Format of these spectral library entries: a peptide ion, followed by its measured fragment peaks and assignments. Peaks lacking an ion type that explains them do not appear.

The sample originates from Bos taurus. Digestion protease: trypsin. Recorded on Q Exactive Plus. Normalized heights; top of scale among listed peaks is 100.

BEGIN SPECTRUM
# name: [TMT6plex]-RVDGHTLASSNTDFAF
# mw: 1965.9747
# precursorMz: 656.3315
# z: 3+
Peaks
m=110.071;h=27 (H immonium)
m=120.081;h=100 (F immonium)
m=166.086;h=23 (y1)
m=230.170;h=42 (intact tag)
m=237.122;h=7 (y2)
m=300.688;h=3 (b3++)
m=397.727;h=9 (b5++)
m=439.245;h=7 (b6-H2O++)
m=448.248;h=8 (b6++)
m=495.791;h=3 (b7-H2O++)
m=504.793;h=12 (b7++)
m=540.310;h=19 (b8++)
m=574.818;h=8 (b9-H2O++)
m=583.828;h=9 (b9++)
m=600.366;h=9 (b3)
m=618.332;h=5 (b10-H2O++)
m=627.342;h=5 (b10++)
m=684.365;h=12 (b11++)
m=783.894;h=4 (b13-NH3++)
m=792.400;h=40 (b13++)
END SPECTRUM
Reliability: 99%

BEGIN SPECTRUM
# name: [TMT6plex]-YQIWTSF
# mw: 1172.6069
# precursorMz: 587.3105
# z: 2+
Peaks
m=120.081;h=70 (F immonium)
m=136.076;h=20 (Y immonium)
m=159.092;h=74 (W immonium)
m=161.092;h=9 (internal-TS-CO)
m=166.086;h=54 (y1)
m=171.076;h=10 (internal-TS-H2O)
m=189.087;h=9 (internal-TS)
m=230.170;h=63 (intact tag)
m=253.118;h=24 (y2)
m=365.234;h=11 (a1)
m=393.233;h=34 (b1)
m=493.295;h=20 (a2)
m=521.290;h=100 (b2)
m=606.379;h=22 (a3)
m=634.372;h=46 (b3)
m=792.461;h=8 (a4)
m=820.448;h=10 (b4)
END SPECTRUM
Reliability: 98%